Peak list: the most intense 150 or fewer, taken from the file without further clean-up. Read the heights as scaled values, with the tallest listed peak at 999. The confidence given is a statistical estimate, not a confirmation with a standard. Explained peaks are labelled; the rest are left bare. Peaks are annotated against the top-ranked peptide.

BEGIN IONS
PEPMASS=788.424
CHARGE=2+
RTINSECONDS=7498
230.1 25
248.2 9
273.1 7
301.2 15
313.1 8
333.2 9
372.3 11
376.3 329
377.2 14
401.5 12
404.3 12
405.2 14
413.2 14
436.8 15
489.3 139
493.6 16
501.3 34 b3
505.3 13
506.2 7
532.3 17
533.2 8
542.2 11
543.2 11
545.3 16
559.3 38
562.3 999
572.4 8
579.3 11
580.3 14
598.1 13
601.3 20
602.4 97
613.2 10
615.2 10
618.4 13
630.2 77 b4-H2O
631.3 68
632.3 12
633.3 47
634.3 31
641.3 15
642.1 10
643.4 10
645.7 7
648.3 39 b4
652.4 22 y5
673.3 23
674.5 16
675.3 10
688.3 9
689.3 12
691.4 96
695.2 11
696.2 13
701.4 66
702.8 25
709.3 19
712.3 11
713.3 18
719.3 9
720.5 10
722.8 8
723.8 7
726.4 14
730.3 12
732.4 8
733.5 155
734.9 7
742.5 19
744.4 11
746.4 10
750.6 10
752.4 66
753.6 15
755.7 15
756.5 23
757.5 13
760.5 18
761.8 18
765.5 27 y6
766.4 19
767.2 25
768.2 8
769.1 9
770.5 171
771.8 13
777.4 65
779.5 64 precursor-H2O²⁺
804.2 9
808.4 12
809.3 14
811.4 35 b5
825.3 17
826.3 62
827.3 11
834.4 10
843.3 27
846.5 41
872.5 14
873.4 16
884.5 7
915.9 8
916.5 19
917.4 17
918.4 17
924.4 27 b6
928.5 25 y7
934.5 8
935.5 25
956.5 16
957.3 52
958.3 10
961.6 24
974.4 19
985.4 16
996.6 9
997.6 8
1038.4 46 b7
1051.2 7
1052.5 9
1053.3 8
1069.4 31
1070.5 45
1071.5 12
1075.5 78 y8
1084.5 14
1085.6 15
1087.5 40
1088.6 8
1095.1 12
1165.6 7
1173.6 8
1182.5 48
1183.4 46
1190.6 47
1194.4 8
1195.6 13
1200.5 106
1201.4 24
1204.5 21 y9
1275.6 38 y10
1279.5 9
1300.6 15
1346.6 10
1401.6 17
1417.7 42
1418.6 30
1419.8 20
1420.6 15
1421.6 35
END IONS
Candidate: [TMT6plex]-AAEFYINYVTR
Probability correct: 90%
Could also be: none close
Mods: a TMT 6/10/11-plex tag on the N-terminus
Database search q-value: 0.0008
Taxon: Homo sapiens
Measured neutral mass: 1574.833 Da

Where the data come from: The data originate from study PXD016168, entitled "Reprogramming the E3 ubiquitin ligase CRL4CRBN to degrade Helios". The specimen is from Homo sapiens. Recorded for this sample: run type: fraction series; strain: Jurkat; material: cells; health: T-cell acute lymphoblastic leukemia cell line; time: 4 hours; tmt channels: vehicle (DMSO) x3, ALV1 1 µM, ALV2 1 µM; fraction: 4. The digest was prepared with trypsin. Precursors were fragmented using CID; instrument: Orbitrap Fusion Lumos. Fragment masses are of low resolution, good to about 0.5 m/z.